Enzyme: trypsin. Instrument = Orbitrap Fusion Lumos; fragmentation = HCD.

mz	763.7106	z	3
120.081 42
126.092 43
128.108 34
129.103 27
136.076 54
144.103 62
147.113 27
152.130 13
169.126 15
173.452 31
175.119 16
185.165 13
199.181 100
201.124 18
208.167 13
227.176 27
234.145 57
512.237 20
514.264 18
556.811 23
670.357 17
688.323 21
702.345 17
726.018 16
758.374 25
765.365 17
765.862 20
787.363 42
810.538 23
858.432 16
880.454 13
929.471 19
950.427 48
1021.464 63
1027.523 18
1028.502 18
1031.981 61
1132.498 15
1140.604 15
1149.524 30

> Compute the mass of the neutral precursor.
2288.110 Da, the result of (m/z minus 1.00728) times 3.

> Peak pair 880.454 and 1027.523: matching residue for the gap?
The two peaks differ by 147.069; this matches phenylalanine (F), residue mass 147.068.

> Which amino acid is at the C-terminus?
That is lysine (K).

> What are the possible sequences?
IIGDHTDKFIQAYFQYDSK
Est. probability: 99%

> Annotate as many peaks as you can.
147.113 [y_1+], 234.145 [y_2+], 512.237 [y_4+], 787.363 [y_6+], 950.427 [y_7+], 1021.464 [y_8+], 1149.524 [y_9+], 1031.981 [y_17++], 688.323 [y_17+++], 726.018 [y_18+++], 227.176 [b_2+], 880.454 [b_8+], 1027.523 [b_9+], 514.264 [b_9++], 1140.604 [b_10+], 670.357 [b_12++], 1028.502 [b_17++], 129.103 [y_1-H2O+], 1132.498 [y_9-NH3+], 199.181 [a_2+], 120.081 [imm. F], 136.076 [imm. Y]